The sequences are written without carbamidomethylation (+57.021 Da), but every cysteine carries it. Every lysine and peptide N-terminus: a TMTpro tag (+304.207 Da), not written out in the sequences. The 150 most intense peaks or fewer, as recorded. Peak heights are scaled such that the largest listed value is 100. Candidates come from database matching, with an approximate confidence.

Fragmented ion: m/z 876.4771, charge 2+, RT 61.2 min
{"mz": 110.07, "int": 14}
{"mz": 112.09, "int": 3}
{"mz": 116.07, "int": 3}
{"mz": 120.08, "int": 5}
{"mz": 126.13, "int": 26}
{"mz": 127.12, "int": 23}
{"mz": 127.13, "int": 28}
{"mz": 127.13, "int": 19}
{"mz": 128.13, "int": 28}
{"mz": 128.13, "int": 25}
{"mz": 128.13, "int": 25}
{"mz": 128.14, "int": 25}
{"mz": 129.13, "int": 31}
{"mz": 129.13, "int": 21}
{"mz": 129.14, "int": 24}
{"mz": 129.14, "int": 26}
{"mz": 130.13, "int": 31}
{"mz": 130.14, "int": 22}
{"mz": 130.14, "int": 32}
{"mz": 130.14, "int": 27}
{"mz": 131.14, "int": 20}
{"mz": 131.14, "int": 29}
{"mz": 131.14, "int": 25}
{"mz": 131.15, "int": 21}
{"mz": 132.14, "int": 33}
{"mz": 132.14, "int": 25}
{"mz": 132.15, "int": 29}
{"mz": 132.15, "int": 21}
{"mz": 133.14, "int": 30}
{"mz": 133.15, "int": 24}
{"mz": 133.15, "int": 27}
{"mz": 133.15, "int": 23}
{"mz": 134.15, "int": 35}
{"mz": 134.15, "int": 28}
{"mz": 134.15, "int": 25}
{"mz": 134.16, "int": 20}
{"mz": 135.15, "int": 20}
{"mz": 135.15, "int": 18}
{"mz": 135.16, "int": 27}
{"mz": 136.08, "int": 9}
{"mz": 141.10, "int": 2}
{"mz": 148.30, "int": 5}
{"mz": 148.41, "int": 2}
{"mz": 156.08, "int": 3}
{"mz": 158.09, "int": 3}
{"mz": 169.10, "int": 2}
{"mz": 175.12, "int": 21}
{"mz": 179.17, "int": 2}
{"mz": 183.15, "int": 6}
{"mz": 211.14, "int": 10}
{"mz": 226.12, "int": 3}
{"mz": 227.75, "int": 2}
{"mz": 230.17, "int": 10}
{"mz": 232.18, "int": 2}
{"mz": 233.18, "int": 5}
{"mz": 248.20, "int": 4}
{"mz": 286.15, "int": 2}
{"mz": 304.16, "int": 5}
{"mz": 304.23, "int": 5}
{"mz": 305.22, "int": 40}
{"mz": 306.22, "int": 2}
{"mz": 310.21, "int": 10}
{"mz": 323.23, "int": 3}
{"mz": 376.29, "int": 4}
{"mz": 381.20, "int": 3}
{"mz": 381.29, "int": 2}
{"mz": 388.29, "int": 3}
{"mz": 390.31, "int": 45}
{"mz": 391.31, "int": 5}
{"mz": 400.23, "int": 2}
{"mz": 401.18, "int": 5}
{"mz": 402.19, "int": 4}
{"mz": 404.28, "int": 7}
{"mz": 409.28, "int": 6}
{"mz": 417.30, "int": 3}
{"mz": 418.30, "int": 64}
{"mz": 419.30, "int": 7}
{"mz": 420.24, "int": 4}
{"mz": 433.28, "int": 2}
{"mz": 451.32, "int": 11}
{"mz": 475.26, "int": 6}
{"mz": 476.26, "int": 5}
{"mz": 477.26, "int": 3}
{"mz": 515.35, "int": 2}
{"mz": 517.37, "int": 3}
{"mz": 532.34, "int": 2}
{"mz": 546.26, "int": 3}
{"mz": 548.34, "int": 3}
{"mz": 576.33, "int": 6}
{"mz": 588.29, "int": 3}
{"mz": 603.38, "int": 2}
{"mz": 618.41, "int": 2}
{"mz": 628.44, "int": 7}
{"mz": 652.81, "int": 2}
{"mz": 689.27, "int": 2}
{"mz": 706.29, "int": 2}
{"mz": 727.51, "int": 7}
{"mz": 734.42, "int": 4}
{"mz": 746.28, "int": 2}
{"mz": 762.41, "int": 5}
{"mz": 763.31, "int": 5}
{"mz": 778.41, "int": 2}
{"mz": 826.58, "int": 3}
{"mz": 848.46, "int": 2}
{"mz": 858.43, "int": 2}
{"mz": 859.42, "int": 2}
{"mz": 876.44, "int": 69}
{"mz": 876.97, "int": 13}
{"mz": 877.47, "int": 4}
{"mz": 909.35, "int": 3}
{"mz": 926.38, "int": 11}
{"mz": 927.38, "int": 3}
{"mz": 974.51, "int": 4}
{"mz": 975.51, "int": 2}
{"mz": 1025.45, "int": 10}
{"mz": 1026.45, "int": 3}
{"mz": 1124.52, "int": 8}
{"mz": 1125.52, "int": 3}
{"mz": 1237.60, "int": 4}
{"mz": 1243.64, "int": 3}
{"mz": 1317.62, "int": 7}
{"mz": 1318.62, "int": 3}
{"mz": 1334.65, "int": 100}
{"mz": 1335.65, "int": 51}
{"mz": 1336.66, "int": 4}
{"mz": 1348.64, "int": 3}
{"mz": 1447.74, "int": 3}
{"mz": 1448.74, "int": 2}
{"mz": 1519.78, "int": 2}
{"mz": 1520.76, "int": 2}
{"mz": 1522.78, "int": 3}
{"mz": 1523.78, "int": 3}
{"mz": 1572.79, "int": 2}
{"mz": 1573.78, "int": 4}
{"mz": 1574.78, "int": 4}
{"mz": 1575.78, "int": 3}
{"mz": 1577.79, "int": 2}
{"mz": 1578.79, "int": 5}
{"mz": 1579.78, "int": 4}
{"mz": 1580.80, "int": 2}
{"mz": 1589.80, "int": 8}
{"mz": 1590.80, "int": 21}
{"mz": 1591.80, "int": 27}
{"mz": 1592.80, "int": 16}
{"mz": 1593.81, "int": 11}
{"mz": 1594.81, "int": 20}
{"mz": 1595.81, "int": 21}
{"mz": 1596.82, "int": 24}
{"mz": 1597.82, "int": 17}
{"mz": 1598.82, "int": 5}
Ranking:
1) IPLVVYGCQNER | 0.99
Modifications: only the fixed ones
Formula: C71[13C]7H127N19[15N]2O22S
Cleavages seen: 10 of 11
Protein match: tRNA-specific adenosine deaminase 2 (ADAT2, Q7Z6V5)
Residues: 119-130
Protein's organism: Homo sapiens
Stretches of unproven order: Q9-N10
Annotation: 1334.65 (y11), 418.30 (b1), 1335.65 (y11 13C), 390.31 (a1), 305.22 (intact tag), 134.15 (reporter), 132.14 (reporter), 130.14 (reporter), 130.13 (reporter), 129.13 (reporter), 133.14 (reporter), 131.14 (reporter), 132.15 (reporter), 134.15 (reporter), 127.13 (reporter), 128.13 (reporter), 135.16 (reporter), 130.14 (reporter), 133.15 (reporter), 129.14 (reporter), 126.13 (reporter), 128.13 (reporter), 134.15 (reporter), 128.13 (reporter), 131.14 (reporter), 128.14 (reporter), 132.14 (reporter), 129.14 (reporter), 133.15 (reporter), 127.12 (reporter), 133.15 (reporter), 130.14 (reporter), 132.15 (reporter), 131.15 (reporter), 129.13 (reporter), 175.12 (y1), 131.14 (reporter), 135.15 (reporter), 134.16 (reporter), 127.13 (reporter), 135.15 (reporter), 926.38 (y7), 1025.45 (y8), 310.21 (internal-PLV), 211.14 (internal-PL), 136.08 (Imm-Y), 1124.52 (y9), 1317.62 (y11-NH3), 628.44 (b3), 419.30 (b1 13C), 727.51 (b4), 409.28 (internal-PLVV), 183.15 (internal-PL-CO), 304.16 (y2), 763.31 (y6), 401.18 (y3-NH3), 391.31 (a1 13C), 1237.60 (y10), 1336.66 (y11 13C2), 826.58 (b5), 927.38 (y7 13C), 158.09 (y1-NH3), 112.09 (Imm-R-NH3), 1318.62 (y11-NH3 13C), 1125.52 (y9 13C), 909.35 (y7-NH3), 1026.45 (y8 13C), 546.26 (y4), 306.22 (intact tag 13C), 286.15 (y2-H2O), 746.28 (y6-NH3), 706.29 (y5), 515.35 (b2), 689.27 (y5-NH3)

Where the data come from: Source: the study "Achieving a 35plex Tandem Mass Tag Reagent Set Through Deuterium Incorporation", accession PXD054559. Organism of origin: Homo sapiens. Experimental condition: material: cells. Cleaved with trypsin. Which fragmentation method? HCD.